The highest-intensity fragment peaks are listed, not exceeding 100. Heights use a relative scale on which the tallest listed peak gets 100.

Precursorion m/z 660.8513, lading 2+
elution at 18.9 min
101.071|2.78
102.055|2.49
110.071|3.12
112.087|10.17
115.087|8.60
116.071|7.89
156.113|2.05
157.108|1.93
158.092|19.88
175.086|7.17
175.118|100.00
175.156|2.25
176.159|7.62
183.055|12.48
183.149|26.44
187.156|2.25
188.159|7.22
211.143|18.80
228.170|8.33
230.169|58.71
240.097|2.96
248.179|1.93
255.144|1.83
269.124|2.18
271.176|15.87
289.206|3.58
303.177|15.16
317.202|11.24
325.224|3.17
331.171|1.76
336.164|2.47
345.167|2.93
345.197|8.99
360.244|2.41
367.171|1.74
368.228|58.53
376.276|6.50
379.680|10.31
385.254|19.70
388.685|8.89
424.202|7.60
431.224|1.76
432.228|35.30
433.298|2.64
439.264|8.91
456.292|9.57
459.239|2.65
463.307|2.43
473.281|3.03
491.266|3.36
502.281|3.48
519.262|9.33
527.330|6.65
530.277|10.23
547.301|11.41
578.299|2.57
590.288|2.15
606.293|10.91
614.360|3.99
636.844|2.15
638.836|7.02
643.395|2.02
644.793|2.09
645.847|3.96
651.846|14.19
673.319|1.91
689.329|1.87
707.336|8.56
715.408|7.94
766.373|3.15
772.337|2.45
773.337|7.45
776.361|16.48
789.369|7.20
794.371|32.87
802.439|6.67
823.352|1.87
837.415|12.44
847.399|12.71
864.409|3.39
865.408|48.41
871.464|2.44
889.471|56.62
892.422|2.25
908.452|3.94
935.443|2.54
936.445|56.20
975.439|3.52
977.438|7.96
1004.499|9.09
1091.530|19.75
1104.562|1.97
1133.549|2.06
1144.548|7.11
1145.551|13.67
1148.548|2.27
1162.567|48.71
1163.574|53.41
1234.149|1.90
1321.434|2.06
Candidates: {"[+229.1629]-SDSSTSAAPLR": "very strong"}
Modifications: a TMT 6/10/11-plex tag on the N-terminus
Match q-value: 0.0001
From protein: Peroxisome assembly protein 26 (PEX26, Q7Z412)
Residues: 3-13
Precursor neutral mass: 1319.688 Da
Order not shown by the fragments: P9-L10
Annotated peaks: immonium R-NH3 112.087 | y_1-H2O 157.108 | y_1-NH3 158.092 | y_1 175.118 | internal-PL-CO 183.149 | internal-PL 211.143 | intact tag 230.169 | y_2-NH3 271.176 | a_1 289.206 | b_1 317.202 | y_3-NH3 368.228 | y_3 385.254 | b_2 432.228 | y_4-NH3 439.264 | y_4 456.292 | a_3 491.266 | b_3 519.262 | y_5 527.330 | a_4 578.299 | b_4 606.293 | y_6 614.360 | p-H2O²⁺ 651.846 | b_5-H2O 689.329 | b_5 707.336 | y_7 715.408 | a_6 766.373 | b_6-H2O 776.361 | b_6 794.371 | y_8 802.439 | a_7 837.415 | b_7-H2O 847.399 | b_7 865.408 | y_9-H2O 871.464 | y_9 889.471 | a_8 908.452 | b_8 936.445 | y_10 1004.499

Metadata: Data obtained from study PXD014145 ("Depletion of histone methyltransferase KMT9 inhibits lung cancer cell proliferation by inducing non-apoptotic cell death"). Sample: Homo sapiens. The sample: strain: A549; material: cells; time: 3 days after transfection; medium: DMEM with 10% fetal calf serum; mixed conditions: siControl and siKMT9alpha knock-down, 4 replicates each. Peptides were produced with trypsin as the protease. Instrument = Q Exactive; fragmentation = HCD.